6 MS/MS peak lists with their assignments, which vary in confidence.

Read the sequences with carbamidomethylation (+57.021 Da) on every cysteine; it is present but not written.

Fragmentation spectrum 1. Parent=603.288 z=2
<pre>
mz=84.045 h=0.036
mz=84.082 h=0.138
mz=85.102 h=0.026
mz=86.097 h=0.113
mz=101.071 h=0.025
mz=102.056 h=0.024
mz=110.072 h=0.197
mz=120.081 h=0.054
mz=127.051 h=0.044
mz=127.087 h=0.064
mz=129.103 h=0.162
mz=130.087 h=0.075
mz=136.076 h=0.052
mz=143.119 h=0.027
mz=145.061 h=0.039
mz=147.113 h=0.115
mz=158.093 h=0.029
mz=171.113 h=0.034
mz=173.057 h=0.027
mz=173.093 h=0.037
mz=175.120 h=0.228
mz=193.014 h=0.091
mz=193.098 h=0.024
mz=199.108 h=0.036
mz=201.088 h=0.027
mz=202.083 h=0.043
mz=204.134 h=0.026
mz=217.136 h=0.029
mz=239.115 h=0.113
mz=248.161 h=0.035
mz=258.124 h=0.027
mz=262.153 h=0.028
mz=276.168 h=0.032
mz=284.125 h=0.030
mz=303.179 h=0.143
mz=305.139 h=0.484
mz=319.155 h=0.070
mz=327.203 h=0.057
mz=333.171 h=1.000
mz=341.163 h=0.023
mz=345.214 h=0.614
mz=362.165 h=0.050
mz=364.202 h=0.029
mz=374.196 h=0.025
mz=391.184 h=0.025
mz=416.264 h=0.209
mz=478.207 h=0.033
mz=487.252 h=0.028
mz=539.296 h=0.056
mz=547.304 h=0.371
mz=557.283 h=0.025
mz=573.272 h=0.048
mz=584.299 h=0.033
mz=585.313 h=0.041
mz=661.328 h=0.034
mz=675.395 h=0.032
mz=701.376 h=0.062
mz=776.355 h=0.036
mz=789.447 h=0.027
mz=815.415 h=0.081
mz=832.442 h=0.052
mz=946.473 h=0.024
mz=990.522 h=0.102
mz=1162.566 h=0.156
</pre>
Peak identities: 547.304: y4, 175.120: y1, 416.264: y3, 303.179: y2, 86.097: imm L/I, 815.415: y6-NH3, 701.376: y5-NH3, 832.442: y6, 145.061: a2, 84.045: imm Q-NH3, 158.093: y1-NH3, 173.057: b2, 101.071: imm Q
Peptide: GDSNNK[Carbamyl]MLQR
Certainty: 85%
Close rivals: something else (15%)
Chemical formula: C46H80N18O18S

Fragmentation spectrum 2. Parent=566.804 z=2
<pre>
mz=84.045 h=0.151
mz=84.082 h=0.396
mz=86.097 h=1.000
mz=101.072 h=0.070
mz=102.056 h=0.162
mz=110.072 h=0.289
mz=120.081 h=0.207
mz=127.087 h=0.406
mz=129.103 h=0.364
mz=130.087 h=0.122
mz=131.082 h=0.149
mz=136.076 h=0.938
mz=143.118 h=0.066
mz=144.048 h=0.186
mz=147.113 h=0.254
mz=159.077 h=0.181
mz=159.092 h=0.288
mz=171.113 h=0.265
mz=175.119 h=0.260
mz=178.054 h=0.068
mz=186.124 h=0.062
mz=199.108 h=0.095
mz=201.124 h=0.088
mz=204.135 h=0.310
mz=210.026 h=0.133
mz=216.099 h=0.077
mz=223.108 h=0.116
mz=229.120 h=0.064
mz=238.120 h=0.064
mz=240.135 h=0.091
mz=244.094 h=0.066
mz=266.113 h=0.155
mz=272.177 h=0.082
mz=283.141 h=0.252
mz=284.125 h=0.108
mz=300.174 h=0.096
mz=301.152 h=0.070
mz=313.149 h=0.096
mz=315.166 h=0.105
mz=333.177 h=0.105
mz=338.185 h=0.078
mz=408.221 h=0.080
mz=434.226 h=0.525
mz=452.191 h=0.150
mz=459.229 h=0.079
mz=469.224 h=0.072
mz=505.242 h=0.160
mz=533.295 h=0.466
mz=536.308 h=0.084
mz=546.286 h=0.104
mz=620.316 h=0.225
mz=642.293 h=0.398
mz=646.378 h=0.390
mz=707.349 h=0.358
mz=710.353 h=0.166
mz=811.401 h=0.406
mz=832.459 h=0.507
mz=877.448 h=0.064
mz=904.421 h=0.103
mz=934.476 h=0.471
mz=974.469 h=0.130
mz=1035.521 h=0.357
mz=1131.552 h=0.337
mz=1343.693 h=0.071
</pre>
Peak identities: 86.097: imm L/I, 434.226: y4, 832.459: y7, 533.295: y5, 84.082: imm K-NH3, 646.378: y6, 129.103: y1-H2O, 204.135: y2, 159.092: imm W, 147.113: y1, 283.141: b2-H2O, 102.056: a1, 84.045: imm E-H2O, 130.087: y1-NH3, 284.125: b2-NH3, 315.166: y3-H2O, 333.177: y3, 408.221: y7-NH3++, 469.224: b3-H2O, 301.152: b2, 186.124: y2-H2O
Peptide: EK[Carbamyl]WLVTEGK
Certainty: 85%
Close rivals: something else (15%)
Chemical formula: C51H81N13O16

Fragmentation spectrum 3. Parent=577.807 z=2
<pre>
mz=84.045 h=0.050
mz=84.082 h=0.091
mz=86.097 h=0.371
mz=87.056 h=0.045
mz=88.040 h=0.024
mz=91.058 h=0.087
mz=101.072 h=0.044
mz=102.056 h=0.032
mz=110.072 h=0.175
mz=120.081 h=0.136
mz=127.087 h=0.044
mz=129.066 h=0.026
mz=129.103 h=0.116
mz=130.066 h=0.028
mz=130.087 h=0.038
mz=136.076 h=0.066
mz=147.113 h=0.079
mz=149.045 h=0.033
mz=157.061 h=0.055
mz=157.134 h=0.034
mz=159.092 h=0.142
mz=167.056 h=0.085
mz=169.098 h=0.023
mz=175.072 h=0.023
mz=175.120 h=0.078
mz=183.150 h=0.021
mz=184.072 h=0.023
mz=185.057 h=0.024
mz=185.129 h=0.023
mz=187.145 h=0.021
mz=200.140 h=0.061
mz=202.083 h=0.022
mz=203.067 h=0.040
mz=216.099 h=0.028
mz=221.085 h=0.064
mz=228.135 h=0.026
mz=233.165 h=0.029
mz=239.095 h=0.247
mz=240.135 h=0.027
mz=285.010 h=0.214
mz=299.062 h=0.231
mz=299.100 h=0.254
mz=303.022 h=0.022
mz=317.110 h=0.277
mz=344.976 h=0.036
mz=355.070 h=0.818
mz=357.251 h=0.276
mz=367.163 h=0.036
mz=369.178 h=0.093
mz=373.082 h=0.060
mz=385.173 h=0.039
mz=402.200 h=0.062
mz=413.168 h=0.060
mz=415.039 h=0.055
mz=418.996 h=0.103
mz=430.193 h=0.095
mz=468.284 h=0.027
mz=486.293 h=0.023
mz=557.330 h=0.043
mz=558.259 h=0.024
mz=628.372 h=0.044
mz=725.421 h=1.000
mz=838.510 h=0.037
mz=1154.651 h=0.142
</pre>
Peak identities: 725.421: y7, 86.097: imm L/I, 317.110: b3, 357.251: y3, 299.100: b3-H2O, 129.103: y1-H2O, 430.193: b4, 369.178: internal-PAAE, 84.082: imm K-NH3, 147.113: y1, 402.200: a4, 413.168: b4-NH3, 84.045: imm E-H2O, 87.056: a1, 628.372: y6, 557.330: y5, 203.067: internal-SN[Deamidated], 130.087: y1-NH3, 838.510: y8, 102.056: imm E, 468.284: y4-H2O, 240.135: internal-PAA, 185.057: b2-NH3, 175.072: internal-SN[Deamidated]-CO, 486.293: y4, 169.098: internal-PA, 184.072: b2-H2O, 202.083: b2
Peptide: NSN[Deamidated]LPAAEPLK
Certainty: 70%
Close rivals: N[Deamidated]SNLPAAEPLK (25%)

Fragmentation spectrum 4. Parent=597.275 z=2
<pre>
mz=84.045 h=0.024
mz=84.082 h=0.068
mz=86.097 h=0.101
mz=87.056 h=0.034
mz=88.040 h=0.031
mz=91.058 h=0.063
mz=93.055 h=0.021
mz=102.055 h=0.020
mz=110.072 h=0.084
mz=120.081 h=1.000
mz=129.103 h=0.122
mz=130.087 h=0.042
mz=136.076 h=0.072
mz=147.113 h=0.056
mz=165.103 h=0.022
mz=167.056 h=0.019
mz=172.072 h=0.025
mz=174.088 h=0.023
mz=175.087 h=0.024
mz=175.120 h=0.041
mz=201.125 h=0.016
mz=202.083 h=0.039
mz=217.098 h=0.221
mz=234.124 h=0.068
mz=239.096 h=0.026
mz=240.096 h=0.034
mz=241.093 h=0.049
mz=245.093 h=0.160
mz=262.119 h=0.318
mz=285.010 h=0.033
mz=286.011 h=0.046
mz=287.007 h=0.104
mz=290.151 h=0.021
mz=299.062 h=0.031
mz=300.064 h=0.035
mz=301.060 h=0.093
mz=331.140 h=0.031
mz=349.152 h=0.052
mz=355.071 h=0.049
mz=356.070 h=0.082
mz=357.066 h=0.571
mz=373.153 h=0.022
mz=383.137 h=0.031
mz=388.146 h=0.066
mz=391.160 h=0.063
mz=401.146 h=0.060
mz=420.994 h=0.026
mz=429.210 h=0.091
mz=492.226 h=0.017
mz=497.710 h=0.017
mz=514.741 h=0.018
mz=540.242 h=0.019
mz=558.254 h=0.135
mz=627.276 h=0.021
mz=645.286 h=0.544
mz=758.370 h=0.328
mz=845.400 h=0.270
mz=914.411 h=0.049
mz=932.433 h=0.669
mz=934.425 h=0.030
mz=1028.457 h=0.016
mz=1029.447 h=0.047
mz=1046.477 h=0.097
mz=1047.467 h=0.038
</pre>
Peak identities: 120.081: imm F, 932.433: y9, 645.286: y6, 758.370: y7, 262.119: b2, 845.400: y8, 245.093: b2-NH3, 558.254: y5, 129.103: y1-H2O, 86.097: imm L/I, 1046.477: y10, 429.210: y4, 234.124: a2, 84.082: imm K-NH3, 147.113: y1, 349.152: b3, 130.087: y1-NH3, 202.083: internal-NS, 87.056: imm N, 331.140: b3-H2O, 84.045: imm E-H2O, 174.088: internal-NS-CO, 627.276: y6-H2O, 102.055: imm E, 540.242: y5-H2O, 514.741: y10-H2O++, 201.125: internal-SL
Peptide: FNSSLSED[Dehydrated]GQK
Certainty: 85%
Close rivals: something else (15%)
Chemical formula: C50H76N14O20

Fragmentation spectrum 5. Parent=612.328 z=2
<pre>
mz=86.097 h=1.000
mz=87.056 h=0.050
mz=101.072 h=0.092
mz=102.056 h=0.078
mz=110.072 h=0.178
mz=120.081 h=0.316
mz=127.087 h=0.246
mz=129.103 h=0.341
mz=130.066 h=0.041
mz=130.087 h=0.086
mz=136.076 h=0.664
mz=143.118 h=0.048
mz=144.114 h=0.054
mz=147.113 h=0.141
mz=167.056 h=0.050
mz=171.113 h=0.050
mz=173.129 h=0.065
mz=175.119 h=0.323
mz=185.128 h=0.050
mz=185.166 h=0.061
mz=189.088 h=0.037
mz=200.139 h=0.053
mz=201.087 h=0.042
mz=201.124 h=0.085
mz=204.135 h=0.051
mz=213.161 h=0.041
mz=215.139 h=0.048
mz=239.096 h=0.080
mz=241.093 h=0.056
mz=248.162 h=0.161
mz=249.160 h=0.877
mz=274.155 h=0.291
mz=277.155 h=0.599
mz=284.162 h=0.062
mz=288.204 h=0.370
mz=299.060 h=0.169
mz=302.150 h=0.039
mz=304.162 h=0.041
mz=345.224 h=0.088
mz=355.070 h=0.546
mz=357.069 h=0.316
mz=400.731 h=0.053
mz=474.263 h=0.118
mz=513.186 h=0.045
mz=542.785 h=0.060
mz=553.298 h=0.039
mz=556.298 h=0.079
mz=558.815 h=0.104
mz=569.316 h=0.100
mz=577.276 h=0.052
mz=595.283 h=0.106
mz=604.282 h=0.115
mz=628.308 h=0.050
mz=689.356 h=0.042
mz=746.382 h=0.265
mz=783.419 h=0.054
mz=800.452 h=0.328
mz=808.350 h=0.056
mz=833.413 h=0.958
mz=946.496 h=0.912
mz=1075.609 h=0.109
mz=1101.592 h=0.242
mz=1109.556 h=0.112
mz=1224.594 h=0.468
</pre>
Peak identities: 86.097: imm L/I, 833.413: y8, 946.496: y9, 249.160: a2, 136.076: imm Y, 277.155: b2, 288.204: y2, 175.119: y1, 746.382: y7, 474.263: y4, 1109.556: y10, 101.072: imm Q, 201.124: internal-IS, 173.129: internal-IS-CO, 689.356: y6
Peptide: IYISGSQADIR via the M+1 peak
Certainty: 99%
Chemical formula: C53H87N15O18

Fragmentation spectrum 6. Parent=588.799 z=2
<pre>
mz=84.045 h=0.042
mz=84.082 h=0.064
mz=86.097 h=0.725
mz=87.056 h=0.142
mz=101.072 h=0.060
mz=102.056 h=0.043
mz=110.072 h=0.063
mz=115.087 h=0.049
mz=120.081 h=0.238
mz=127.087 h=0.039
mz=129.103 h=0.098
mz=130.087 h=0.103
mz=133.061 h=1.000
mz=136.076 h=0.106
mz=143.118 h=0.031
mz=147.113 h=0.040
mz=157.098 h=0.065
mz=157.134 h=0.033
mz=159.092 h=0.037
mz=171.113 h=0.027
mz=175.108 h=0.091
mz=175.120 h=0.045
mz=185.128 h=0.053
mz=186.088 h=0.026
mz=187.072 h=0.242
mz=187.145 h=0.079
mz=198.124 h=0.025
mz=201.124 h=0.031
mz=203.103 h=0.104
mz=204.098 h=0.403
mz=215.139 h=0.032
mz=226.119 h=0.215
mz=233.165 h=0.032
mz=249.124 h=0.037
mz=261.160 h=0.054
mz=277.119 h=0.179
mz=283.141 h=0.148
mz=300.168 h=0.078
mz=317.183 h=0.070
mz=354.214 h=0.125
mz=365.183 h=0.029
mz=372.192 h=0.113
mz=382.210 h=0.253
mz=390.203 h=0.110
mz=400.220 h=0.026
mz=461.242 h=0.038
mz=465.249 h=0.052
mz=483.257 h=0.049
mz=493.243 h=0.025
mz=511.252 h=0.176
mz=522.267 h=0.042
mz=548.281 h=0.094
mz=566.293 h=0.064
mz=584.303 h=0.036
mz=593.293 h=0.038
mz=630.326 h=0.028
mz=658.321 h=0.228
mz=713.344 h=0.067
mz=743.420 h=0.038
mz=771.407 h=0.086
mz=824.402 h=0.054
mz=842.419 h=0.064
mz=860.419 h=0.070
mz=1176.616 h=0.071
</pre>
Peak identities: 133.061: y1, 86.097: imm L/I, 204.098: y2, 382.210: internal-PQGV, 187.072: y2-NH3, 120.081: imm F, 658.321: internal-PQGVEF, 226.119: internal-PQ, 277.119: internal-EF, 511.252: internal-PQGVE, 283.141: internal-PQG, 87.056: imm N, 372.192: internal-EFL-H2O, 390.203: internal-EFL, 203.103: b2, 129.103: internal-GV-CO, 175.108: a2, 860.419: b8, 317.183: y3, 713.344: b7, 157.098: internal-GV, 566.293: b6-H2O, 101.072: imm Q, 261.160: internal-FL, 185.128: internal-LA, 102.056: imm E, 84.045: imm E-H2O, 461.242: internal-EFLA, 593.293: y5, 249.124: internal-EF-CO, 584.303: b6, 157.134: internal-LA-CO, 233.165: internal-FL-CO, 186.088: y2-H2O, 198.124: internal-PQ-CO
Peptide: TTPQGVEFLAN
Certainty: 99%
Chemical formula: C52H81N13O18

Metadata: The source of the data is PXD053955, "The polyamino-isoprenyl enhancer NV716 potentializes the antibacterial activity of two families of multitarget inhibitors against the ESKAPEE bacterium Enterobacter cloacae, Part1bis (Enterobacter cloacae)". Organism(s): Enterobacter cloacae. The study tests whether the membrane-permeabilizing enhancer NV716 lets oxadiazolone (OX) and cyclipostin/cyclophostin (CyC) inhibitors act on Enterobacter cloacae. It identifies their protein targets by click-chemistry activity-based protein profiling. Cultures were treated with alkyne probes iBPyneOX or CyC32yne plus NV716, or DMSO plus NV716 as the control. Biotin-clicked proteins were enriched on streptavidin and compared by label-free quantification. Proteins were cut into peptides with trypsin. Mass spectrometer used: Q Exactive Plus. The software merged each recognised isotope cluster into one peak at charge 1.